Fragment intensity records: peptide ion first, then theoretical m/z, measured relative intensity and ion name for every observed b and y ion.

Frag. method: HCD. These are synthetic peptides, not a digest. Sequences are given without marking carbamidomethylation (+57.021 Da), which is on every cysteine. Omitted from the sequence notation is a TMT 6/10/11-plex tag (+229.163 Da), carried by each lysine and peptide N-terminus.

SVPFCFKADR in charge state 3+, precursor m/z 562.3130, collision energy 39
    peak 175.119 / 100 = y1
    peak 290.146 / 4 = y2
    peak 317.202 / 46 = b1
    peak 359.724 / 2 = y4 2+
    peak 361.183 / 7 = y3
    peak 416.271 / 82 = b2
    peak 433.258 / 5 = y5 2+
    peak 513.274 / 2 = y6 2+
    peak 586.808 / 3 = y7 2+
    peak 635.334 / 73 = y8 2+
    peak 660.392 / 20 = b4
    peak 662.878 / 16 = b7 2+
    peak 684.868 / 13 = y9 2+
    peak 698.397 / 6 = b8 2+
    peak 718.441 / 3 = y4
    peak 755.910 / 51 = b9 2+
    peak 820.422 / 6 = b5
    peak 865.509 / 3 = y5
    peak 967.491 / 1 = b6
    peak 1025.540 / 4 = y6
    peak 1172.608 / 2 = y7
    peak 1269.661 / 9 = y8

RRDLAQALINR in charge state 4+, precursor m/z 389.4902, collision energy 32
    peak 175.119 / 22 = y1
    peak 201.627 / 2 = y3 2+
    peak 219.805 / 20 = b3 3+
    peak 257.499 / 5 = b4 3+
    peak 258.169 / 1 = y4 2+
    peak 271.690 / 2 = b2 2+
    peak 281.178 / 5 = b5 3+
    peak 289.162 / 38 = y2
    peak 323.865 / 40 = b6 3+
    peak 329.203 / 10 = b3 2+
    peak 347.544 / 9 = b7 3+
    peak 385.745 / 7 = b4 2+
    peak 402.246 / 100 = y3
    peak 421.264 / 26 = b5 2+
    peak 485.293 / 99 = b6 2+
    peak 515.330 / 31 = y4
    peak 520.812 / 39 = b7 2+
    peak 577.354 / 7 = b8 2+
    peak 586.367 / 17 = y5
    peak 714.426 / 3 = y6
    peak 785.463 / 1 = y7
    peak 841.521 / 1 = b5
    peak 898.547 / 2 = y8
    peak 969.579 / 1 = b6

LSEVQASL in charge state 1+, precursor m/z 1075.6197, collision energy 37
    peak 219.134 / 2 = y2
    peak 343.254 / 39 = b1
    peak 430.286 / 31 = b2
    peak 559.329 / 100 = b3
    peak 658.397 / 32 = b4
    peak 786.456 / 29 = b5
    peak 857.493 / 8 = b6
    peak 944.525 / 2 = b7

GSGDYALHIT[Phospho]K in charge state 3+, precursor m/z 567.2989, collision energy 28
    peak 335.691 / 2 = y3 2+
    peak 376.276 / 45 = y1
    peak 404.220 / 56 = y4 2+
    peak 460.762 / 10 = y5 2+
    peak 496.281 / 4 = y6 2+
    peak 515.761 / 100 = b8 2+
    peak 546.272 / 39 = b4
    peak 557.290 / 11 = y2
    peak 572.303 / 26 = b9 2+
    peak 577.812 / 22 = y7 2+
    peak 662.810 / 4 = b10 2+
    peak 670.374 / 12 = y3
    peak 709.335 / 12 = b5
    peak 780.373 / 38 = b6
    peak 807.433 / 4 = y4
    peak 893.457 / 60 = b7

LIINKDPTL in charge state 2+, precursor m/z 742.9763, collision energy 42
    peak 233.150 / 4 = y2
    peak 330.202 / 6 = y3
    peak 343.254 / 100 = b1
    peak 445.229 / 1 = y4
    peak 456.338 / 64 = b2
    peak 520.865 / 9 = b5 2+
    peak 569.422 / 25 = b3
    peak 578.379 / 88 = b6 2+
    peak 626.905 / 1 = b7 2+
    peak 677.429 / 2 = b8 2+
    peak 683.465 / 13 = b4
    peak 802.487 / 5 = y5
    peak 916.530 / 9 = y6
    peak 1029.614 / 7 = y7
    peak 1142.698 / 5 = y8
    peak 1155.750 / 2 = b6

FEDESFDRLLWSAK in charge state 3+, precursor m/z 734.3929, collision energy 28
    peak 376.276 / 11 = y1
    peak 377.239 / 5 = b1
    peak 447.313 / 12 = y2
    peak 506.281 / 12 = b2
    peak 534.345 / 19 = y3
    peak 551.850 / 89 = y7 2+
    peak 621.308 / 51 = b3
    peak 628.293 / 30 = b8 2+
    peak 684.835 / 11 = b9 2+
    peak 720.424 / 33 = y4
    peak 726.414 / 50 = y10 2+
    peak 741.377 / 9 = b10 2+
    peak 750.351 / 21 = b4
    peak 790.935 / 100 = y11 2+
    peak 833.508 / 7 = y5
    peak 834.417 / 5 = b11 2+
    peak 848.449 / 14 = y12 2+
    peak 912.970 / 8 = y13 2+
    peak 946.592 / 8 = y6
    peak 1099.478 / 14 = b7

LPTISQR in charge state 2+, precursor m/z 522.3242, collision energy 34
    peak 175.119 / 33 = y1
    peak 303.178 / 3 = y2
    peak 343.254 / 93 = b1
    peak 351.201 / 3 = y6 2+
    peak 390.210 / 3 = y3
    peak 440.307 / 1 = b2
    peak 503.294 / 3 = y4
    peak 541.355 / 16 = b3
    peak 604.341 / 3 = y5
    peak 654.439 / 16 = b4
    peak 701.394 / 100 = y6
    peak 741.471 / 10 = b5
    peak 869.529 / 7 = b6

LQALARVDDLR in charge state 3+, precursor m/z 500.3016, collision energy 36
    peak 175.119 / 17 = y1
    peak 288.203 / 100 = y2
    peak 343.254 / 4 = b1
    peak 403.230 / 4 = y3
    peak 441.790 / 4 = b6 2+
    peak 471.313 / 5 = b2
    peak 518.257 / 2 = y4
    peak 542.350 / 9 = b3
    peak 548.837 / 13 = b8 2+
    peak 606.351 / 64 = b9 2+
    peak 617.325 / 3 = y5
    peak 655.434 / 4 = b4
    peak 662.893 / 2 = b10 2+
    peak 726.471 / 2 = b5

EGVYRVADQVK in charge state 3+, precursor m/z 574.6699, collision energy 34
    peak 359.213 / 4 = b1
    peak 376.276 / 16 = y1
    peak 416.234 / 1 = b2
    peak 417.737 / 8 = b5 2+
    peak 444.771 / 1 = y6 2+
    peak 467.271 / 2 = b6 2+
    peak 475.344 / 8 = y2
    peak 502.790 / 2 = b7 2+
    peak 515.303 / 9 = b3
    peak 560.303 / 100 = b8 2+
    peak 603.403 / 37 = y3
    peak 624.333 / 5 = b9 2+
    peak 673.867 / 3 = b10 2+
    peak 678.366 / 3 = b4
    peak 682.398 / 8 = y10 2+
    peak 718.430 / 5 = y4
    peak 789.467 / 4 = y5
    peak 888.535 / 2 = y6

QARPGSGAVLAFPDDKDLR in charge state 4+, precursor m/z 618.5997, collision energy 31
    peak 120.081 / 2 = F immonium
    peak 175.119 / 3 = y1
    peak 288.203 / 27 = y2
    peak 293.187 / 2 = b3 2+
    peak 380.748 / 3 = y4 2+
    peak 438.261 / 7 = y5 2+
    peak 527.304 / 2 = b9 2+
    peak 544.301 / 2 = y7 2+
    peak 583.846 / 3 = b10 2+
    peak 619.364 / 100 = b11 2+
    peak 653.354 / 2 = y9 2+
    peak 692.899 / 5 = b12 2+
    peak 709.896 / 2 = y10 2+
    peak 728.732 / 38 = b17 3+
    peak 759.430 / 1 = y11 2+
    peak 766.427 / 3 = b18 3+
    peak 798.938 / 6 = b14 2+
    peak 856.452 / 3 = b15 2+
    peak 944.012 / 1 = y16 2+

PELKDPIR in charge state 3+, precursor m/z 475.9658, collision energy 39
    peak 175.119 / 41 = y1
    peak 288.203 / 1 = y2
    peak 385.256 / 100 = y3
    peak 456.266 / 9 = b2
    peak 463.807 / 7 = b4 2+
    peak 521.321 / 86 = b5 2+
    peak 569.350 / 2 = b3
    peak 569.847 / 4 = b6 2+
    peak 626.389 / 4 = b7 2+

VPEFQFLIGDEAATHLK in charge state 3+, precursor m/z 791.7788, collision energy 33
    peak 313.713 / 52 = y3 2+
    peak 329.239 / 100 = b1
    peak 364.237 / 35 = y4 2+
    peak 376.276 / 81 = y1
    peak 399.755 / 23 = y5 2+
    peak 435.274 / 26 = y6 2+
    peak 489.360 / 87 = y2
    peak 499.795 / 29 = y7 2+
    peak 555.334 / 35 = b3
    peak 557.309 / 10 = y8 2+
    peak 585.819 / 29 = y9 2+
    peak 626.419 / 68 = y3
    peak 642.361 / 23 = y10 2+
    peak 698.904 / 10 = y11 2+
    peak 702.402 / 19 = b4
    peak 727.466 / 52 = y4
    peak 772.438 / 6 = y12 2+
    peak 798.503 / 39 = y5
    peak 830.461 / 68 = b5
    peak 869.541 / 23 = y6
    peak 910.001 / 3 = y14 2+
    peak 942.988 / 6 = b15 2+
    peak 977.529 / 48 = b6
    peak 998.583 / 13 = y7
    peak 1023.049 / 23 = y16 2+
    peak 1090.613 / 35 = b7
    peak 1113.610 / 10 = y8
    peak 1170.632 / 45 = y9
    peak 1203.698 / 16 = b8
    peak 1260.719 / 3 = b9
    peak 1283.716 / 16 = y10
    peak 1375.746 / 6 = b10
    peak 1396.800 / 3 = y11